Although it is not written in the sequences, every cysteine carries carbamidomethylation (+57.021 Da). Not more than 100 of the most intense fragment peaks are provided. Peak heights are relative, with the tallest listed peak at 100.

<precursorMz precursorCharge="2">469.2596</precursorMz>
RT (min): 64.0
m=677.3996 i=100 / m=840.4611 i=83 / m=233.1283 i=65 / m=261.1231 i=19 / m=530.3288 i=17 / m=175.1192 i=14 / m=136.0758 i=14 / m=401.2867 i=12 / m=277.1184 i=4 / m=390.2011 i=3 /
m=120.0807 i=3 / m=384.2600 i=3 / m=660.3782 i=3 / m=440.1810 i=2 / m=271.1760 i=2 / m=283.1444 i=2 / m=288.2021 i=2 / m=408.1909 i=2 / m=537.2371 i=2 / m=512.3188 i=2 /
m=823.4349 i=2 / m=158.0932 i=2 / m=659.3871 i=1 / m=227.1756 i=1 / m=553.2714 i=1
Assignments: 175.1192 is y1 +R, 288.2021 is y2 +L, 401.2867 is y3 +L, 530.3288 is y4 +E, 677.3996 is y5 +F, 840.4611 is y6 +Y, 261.1231 is b2 +PY, 408.1909 is b3 +F, 537.2371 is b4 +E, 158.0932 is y1-NH3, 271.1760 is y2-NH3, 384.2600 is y3-NH3, 512.3188 is y4-H2O, 659.3871 is y5-H2O, 823.4349 is y6-NH3, 233.1283 is a2, 227.1756 is int(LL), 277.1184 is int(FE), 390.2011 is int(FEL), 440.1810 is int(YFE), 120.0807 is imm(F), 136.0758 is imm(Y)
Proposed peptides: {"PYFELLR": "secure"}
Modified residues: none
Share of listed intensity explained: 98%
Bonds covered: 6 of 6
Protein: DNA, SC012 (AO090012000528, Q2UCM3)
Location: 162-168
Observed mass: 936.505 Da
Residues the ladder does not order: none

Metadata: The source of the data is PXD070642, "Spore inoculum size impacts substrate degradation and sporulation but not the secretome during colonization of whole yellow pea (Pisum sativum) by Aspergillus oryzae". The study covers Lathyrus oleraceus and Aspergillus oryzae RIB40. The sample: material: aqueous extract of colonized pea; time: 7 days; medium: whole yellow pea (solid-state fermentation). The peptides result from digestion with trypsin. Run on Orbitrap Exploris 480.